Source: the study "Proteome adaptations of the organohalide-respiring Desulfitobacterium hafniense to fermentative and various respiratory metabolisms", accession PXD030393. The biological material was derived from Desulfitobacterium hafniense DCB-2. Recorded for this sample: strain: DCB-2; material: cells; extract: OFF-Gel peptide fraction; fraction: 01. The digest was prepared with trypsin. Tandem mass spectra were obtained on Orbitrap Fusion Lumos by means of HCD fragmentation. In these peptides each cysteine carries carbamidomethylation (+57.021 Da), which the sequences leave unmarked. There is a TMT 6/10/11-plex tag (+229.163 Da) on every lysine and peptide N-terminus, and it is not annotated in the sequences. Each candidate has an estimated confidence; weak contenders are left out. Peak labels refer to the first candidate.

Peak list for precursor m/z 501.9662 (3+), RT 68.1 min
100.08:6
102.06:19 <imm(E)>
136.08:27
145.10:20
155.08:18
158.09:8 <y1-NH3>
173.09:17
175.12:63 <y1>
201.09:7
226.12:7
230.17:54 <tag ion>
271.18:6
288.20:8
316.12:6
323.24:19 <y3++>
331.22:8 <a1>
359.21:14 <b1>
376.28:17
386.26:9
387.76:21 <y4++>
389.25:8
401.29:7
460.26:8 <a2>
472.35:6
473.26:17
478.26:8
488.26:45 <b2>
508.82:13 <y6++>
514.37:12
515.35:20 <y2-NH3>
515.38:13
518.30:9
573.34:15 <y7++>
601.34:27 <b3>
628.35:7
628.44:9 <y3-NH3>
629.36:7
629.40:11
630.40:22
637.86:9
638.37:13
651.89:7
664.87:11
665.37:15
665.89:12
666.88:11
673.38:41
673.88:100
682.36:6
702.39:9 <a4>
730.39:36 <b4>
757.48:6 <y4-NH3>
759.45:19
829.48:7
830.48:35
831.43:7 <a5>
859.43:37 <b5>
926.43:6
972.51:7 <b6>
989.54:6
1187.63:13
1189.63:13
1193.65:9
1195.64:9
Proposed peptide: EELEEIKR - secure, 99%
Modifications: only the fixed ones; Cleavages seen: 7 of 7; Protein: Polyprenyl synthetase (Dhaf_3364, B8G2N2); Protein's organism: Desulfitobacterium hafniense; Precursor neutral mass: 1502.877 Da; Order not shown by the fragments: none